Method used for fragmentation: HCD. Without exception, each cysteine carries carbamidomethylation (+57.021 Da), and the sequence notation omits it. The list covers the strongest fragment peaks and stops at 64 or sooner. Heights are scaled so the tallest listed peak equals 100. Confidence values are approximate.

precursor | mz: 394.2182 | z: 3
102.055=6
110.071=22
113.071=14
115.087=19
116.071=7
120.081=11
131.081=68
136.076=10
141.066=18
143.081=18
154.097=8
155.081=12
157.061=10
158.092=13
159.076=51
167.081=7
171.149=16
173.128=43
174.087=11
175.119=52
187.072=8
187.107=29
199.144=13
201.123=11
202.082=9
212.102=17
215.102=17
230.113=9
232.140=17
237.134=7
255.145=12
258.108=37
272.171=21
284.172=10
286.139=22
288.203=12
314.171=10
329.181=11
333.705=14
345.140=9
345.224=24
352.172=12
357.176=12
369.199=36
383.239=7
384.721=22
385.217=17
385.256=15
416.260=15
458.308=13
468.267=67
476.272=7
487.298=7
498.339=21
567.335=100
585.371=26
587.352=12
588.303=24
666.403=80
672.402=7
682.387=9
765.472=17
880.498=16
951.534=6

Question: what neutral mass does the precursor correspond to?
1179.633 Da [(m/z − 1.00728) × 3].

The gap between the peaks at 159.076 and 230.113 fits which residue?
The step is 71.037; alanine (A) has residue mass 71.037 and matches it.

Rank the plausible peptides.
ASAADVVVVHGR
Certainty: confident
Alternatives: none

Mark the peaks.
| m/z | ion |
|---|---|
| 110.071 | imm H |
| 115.087 | int AA-CO |
| 131.081 | a2+ |
| 141.066 | b2-H2O+ |
| 143.081 | int AA |
| 158.092 | y1-NH3+ |
| 159.076 | b2+ |
| 171.149 | int VV-CO |
| 175.119 | y1+ |
| 187.072 | int AD |
| 187.107 | int DV-CO |
| 199.144 | int VV |
| 212.102 | b3-H2O+ |
| 215.102 | int DV |
| 230.113 | b3+ |
| 232.140 | y2+ |
| 237.134 | int VH |
| 258.108 | int AAD |
| 284.172 | y5++ |
| 286.139 | int ADV |
| 314.171 | int DVV |
| 333.705 | y6++ |
| 345.140 | int SAAD |
| 352.172 | y3-NH3+ |
| 357.176 | int AADV |
| 369.199 | y3+ |
| 383.239 | y7++ |
| 468.267 | y4+ |
| 476.272 | y9++ |
| 567.335 | y5+ |
| 666.403 | y6+ |
| 765.472 | y7+ |
| 880.498 | y8+ |
| 951.534 | y9+ |